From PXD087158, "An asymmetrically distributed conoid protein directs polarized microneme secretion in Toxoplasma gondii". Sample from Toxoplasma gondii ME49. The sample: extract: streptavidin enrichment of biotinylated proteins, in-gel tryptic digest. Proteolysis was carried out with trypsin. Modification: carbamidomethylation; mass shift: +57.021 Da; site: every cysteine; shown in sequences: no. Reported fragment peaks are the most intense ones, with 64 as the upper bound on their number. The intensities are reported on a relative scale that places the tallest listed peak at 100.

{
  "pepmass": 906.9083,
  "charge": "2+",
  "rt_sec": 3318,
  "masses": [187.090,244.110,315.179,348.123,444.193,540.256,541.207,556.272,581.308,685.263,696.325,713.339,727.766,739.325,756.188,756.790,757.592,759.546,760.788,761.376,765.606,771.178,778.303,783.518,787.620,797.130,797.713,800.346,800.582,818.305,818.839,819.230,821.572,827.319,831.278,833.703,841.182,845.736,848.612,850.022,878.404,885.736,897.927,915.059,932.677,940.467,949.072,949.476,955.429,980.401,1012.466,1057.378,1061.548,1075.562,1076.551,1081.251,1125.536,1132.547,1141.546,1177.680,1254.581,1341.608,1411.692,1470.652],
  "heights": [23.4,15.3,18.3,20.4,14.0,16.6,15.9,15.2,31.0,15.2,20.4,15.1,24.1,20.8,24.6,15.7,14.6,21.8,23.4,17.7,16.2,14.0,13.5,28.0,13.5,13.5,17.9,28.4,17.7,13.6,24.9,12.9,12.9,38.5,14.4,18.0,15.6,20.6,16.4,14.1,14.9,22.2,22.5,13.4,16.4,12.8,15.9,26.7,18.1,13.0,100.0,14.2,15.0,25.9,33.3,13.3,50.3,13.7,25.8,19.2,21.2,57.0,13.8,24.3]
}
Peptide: GEGVESELGQMDFSTAR
Est. probability: 0.99
Chemical formula: C74H117N21O30S; Precursor error: +1.4 ppm; Share of listed intensity explained: 18%; Bond coverage: 8 of 16; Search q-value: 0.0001; Organism: Toxoplasma gondii; Measured neutral mass: 1811.802 Da
Peaks accounted for:
581.31,y5+
696.33,y6+
878.40,y16++
955.43,y8+
1125.54,y10+
1254.58,y11+
1341.61,y12+
1470.65,y13+